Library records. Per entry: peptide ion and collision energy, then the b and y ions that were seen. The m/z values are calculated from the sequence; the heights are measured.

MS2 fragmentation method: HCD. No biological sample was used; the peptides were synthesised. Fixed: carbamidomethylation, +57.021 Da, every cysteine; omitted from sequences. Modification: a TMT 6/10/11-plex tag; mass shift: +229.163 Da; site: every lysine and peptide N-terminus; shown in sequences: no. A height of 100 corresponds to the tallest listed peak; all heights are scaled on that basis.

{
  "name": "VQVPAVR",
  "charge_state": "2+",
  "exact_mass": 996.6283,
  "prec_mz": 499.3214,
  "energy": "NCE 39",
  "mz_values": [175.119, 274.187, 329.239, 345.224, 442.277, 457.297, 541.346, 556.366, 653.418, 669.404, 724.456, 823.524],
  "intensity_values": [100, 4, 28, 1, 21, 53, 8, 53, 3, 16, 27, 7],
  "annotation": ["y1", "y2", "b1", "y3", "y4", "b2", "y5", "b3", "b4", "y6", "b5", "b6"]
}

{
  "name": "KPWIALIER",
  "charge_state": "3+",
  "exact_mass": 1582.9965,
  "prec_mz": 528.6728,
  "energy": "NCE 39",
  "mz_values": [175.119, 294.218, 304.162, 342.744, 417.246, 435.784, 492.326, 499.295, 527.844, 530.330, 584.386, 587.428, 601.367, 640.928, 705.450, 714.451, 900.530, 997.583, 1054.681],
  "intensity_values": [91, 100, 5, 7, 6, 34, 32, 5, 68, 8, 39, 18, 22, 7, 6, 67, 6, 28, 1],
  "annotation": ["y1", "b1^2", "y2", "b2^2", "y3", "b3^2", "b4^2", "y8^2", "b5^2", "y4", "b6^2", "b1", "y5", "b7^2", "b8^2", "y6", "y7", "y8", "b5"]
}

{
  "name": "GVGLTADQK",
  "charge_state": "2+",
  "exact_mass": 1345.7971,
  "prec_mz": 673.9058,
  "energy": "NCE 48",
  "mz_values": [287.192, 376.276, 386.260, 443.282, 504.334, 556.366, 619.361, 657.413, 690.398, 728.450, 791.446, 843.477],
  "intensity_values": [100, 73, 50, 83, 52, 35, 14, 17, 9, 8, 8, 23],
  "annotation": ["b1", "y1", "b2", "b3", "y2", "b4", "y3", "b5", "y4", "b6", "y5", "b7"]
}

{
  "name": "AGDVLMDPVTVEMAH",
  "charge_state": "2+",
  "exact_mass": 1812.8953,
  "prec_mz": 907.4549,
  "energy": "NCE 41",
  "mz_values": [156.077, 227.114, 301.207, 358.154, 358.229, 473.256, 487.197, 572.324, 586.265, 685.408, 816.449, 931.476, 1028.528, 1127.597, 1228.645],
  "intensity_values": [96, 25, 10, 6, 5, 83, 3, 48, 1, 54, 23, 100, 2, 4, 1],
  "annotation": ["y1", "y2", "b1", "y3", "b2", "b3", "y4", "b4", "y5", "b5", "b6", "b7", "b8", "b9", "b10"]
}

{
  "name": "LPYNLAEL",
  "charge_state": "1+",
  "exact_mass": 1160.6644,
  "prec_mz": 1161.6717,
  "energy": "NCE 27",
  "mz_values": [343.254, 440.307, 603.370, 717.413, 819.425, 830.497, 901.534, 1030.577],
  "intensity_values": [100, 6, 21, 39, 79, 55, 48, 53],
  "annotation": ["b1", "b2", "b3", "b4", "y7", "b5", "b6", "b7"]
}

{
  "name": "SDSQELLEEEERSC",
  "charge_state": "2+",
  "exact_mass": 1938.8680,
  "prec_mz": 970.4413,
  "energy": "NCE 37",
  "mz_values": [179.048, 266.081, 317.202, 422.182, 432.229, 519.261, 551.224, 647.320, 680.267, 776.362, 809.309, 837.905, 881.421, 889.446, 938.352, 1002.531, 1051.436, 1131.573, 1164.520, 1260.616, 1293.563, 1389.658, 1508.653],
  "intensity_values": [14, 21, 22, 40, 100, 19, 55, 33, 27, 91, 31, 24, 24, 65, 16, 33, 18, 20, 23, 13, 8, 7, 27],
  "annotation": ["y1", "y2", "b1", "y3", "b2", "b3", "y4", "b4", "y5", "b5", "y6", "b12^2", "b13^2", "b6", "y7", "b7", "y8", "b8", "y9", "b9", "y10", "b10", "y12"]
}

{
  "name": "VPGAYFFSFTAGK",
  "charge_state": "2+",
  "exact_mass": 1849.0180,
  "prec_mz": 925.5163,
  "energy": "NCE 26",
  "mz_values": [329.239, 376.276, 426.291, 433.297, 483.313, 504.334, 554.350, 605.382, 717.413, 752.450, 761.401, 839.482, 864.482, 986.551, 1011.550, 1098.582, 1133.619, 1245.651, 1296.683, 1346.698, 1417.735, 1424.741, 1521.794],
  "intensity_values": [100, 4, 1, 8, 1, 6, 5, 7, 4, 4, 43, 8, 4, 7, 3, 2, 6, 1, 4, 1, 1, 1, 48],
  "annotation": ["b1", "y1", "b2", "y2", "b3", "y3", "b4", "y4", "b5", "y5", "y12^2", "y6", "b6", "y7", "b7", "b8", "y8", "b9", "y9", "b10", "b11", "y11", "y12"]
}

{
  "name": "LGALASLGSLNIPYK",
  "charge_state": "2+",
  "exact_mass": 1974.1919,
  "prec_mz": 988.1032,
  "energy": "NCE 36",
  "mz_values": [343.254, 376.276, 400.276, 471.313, 539.339, 584.397, 636.392, 655.434, 742.466, 749.476, 855.550, 863.519, 912.572, 976.603, 999.604, 1063.635, 1112.688, 1120.656, 1226.731, 1339.815],
  "intensity_values": [18, 37, 13, 31, 5, 25, 100, 21, 16, 7, 6, 5, 5, 2, 7, 1, 3, 4, 9, 3],
  "annotation": ["b1", "y1", "b2", "b3", "y2", "b4", "y3", "b5", "b6", "y4", "b7", "y5", "b8", "y6", "b9", "y7", "b10", "y8", "b11", "b12"]
}

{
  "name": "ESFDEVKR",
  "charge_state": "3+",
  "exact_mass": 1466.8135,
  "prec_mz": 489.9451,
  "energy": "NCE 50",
  "mz_values": [175.119, 266.692, 316.226, 359.213, 380.748, 446.245, 532.377, 555.311, 593.313, 708.340, 760.488, 837.383, 936.451, 1109.615],
  "intensity_values": [100, 2, 9, 57, 7, 54, 2, 2, 16, 73, 3, 15, 2, 2],
  "annotation": ["y1", "y2^2", "y3^2", "b1", "y4^2", "b2", "y2", "y7^2", "b3", "b4", "y4", "b5", "b6", "y7"]
}

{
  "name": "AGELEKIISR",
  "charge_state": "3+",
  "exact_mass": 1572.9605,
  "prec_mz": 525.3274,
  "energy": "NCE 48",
  "mz_values": [175.119, 262.151, 301.207, 358.229, 375.235, 423.292, 487.271, 487.813, 488.319, 543.832, 600.355, 637.388, 656.916, 700.432, 729.398, 845.577, 1087.704],
  "intensity_values": [100, 25, 26, 23, 17, 10, 71, 3, 9, 69, 43, 6, 2, 11, 31, 2, 3],
  "annotation": ["y1", "y2", "b1", "b2", "y3", "y5^2", "b3", "y6^2", "y4", "b6^2", "b4", "y9^2", "b8^2", "b9^2", "b5", "y5", "y7"]
}

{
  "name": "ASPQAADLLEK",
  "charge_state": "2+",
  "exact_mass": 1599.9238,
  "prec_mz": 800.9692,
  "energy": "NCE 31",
  "mz_values": [301.207, 376.276, 388.239, 505.318, 613.351, 618.402, 684.388, 731.486, 755.425, 846.513, 870.452, 917.551, 983.536, 988.588, 1096.620, 1213.699, 1225.663, 1300.731],
  "intensity_values": [43, 57, 100, 29, 14, 14, 14, 57, 14, 29, 71, 29, 14, 14, 14, 86, 29, 29],
  "annotation": ["b1", "y1", "b2", "y2", "b4", "y3", "b5", "y4", "b6", "y5", "b7", "y6", "b8", "y7", "b9", "y9", "b10", "y10"]
}

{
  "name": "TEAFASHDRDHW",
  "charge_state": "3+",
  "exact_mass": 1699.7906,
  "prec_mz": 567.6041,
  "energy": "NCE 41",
  "mz_values": [205.097, 331.218, 342.156, 433.189, 457.183, 460.260, 476.705, 531.298, 613.284, 622.815, 678.366, 680.328, 728.311, 748.858, 749.403, 836.435, 865.370, 952.402, 1023.439],
  "intensity_values": [14, 8, 11, 4, 3, 65, 4, 100, 12, 8, 60, 36, 19, 7, 28, 11, 9, 14, 6],
  "annotation": ["y1", "b1", "y2", "y6^2", "y3", "b2", "y7^2", "b3", "y4", "b9^2", "b4", "b10^2", "y5", "b11^2", "b5", "b6", "y6", "y7", "y8"]
}

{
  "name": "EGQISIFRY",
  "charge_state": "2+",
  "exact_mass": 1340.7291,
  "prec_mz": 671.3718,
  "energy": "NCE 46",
  "mz_values": [182.081, 338.182, 359.213, 416.234, 485.251, 544.293, 580.835, 598.335, 685.367, 744.409, 798.451, 857.493, 983.531],
  "intensity_values": [3, 6, 20, 20, 5, 100, 1, 2, 5, 46, 2, 5, 6],
  "annotation": ["y1", "y2", "b1", "b2", "y3", "b3", "b8^2", "y4", "y5", "b5", "y6", "b6", "y8"]
}